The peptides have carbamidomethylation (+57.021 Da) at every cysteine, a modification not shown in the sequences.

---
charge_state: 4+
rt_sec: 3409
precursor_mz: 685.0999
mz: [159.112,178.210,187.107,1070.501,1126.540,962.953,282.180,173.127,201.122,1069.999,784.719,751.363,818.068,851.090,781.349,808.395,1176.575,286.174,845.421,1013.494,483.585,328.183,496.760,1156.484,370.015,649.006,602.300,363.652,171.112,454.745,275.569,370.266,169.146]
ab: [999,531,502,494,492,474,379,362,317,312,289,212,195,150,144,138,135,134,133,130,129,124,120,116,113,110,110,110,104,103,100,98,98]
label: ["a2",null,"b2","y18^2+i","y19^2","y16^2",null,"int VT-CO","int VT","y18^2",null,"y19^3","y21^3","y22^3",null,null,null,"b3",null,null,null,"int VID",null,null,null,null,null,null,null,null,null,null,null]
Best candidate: SVVTVIDVFYKYTKQDGECGTLSK
Estimated probability: 0.60
Other possibilities: none in contention
Precursor neutral mass: 2736.370 Da

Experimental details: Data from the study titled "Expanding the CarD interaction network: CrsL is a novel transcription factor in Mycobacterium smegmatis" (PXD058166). organism=Mycolicibacterium smegmatis. Digestion protease: trypsin. Run on Orbitrap Fusion Lumos, fragmented with HCD.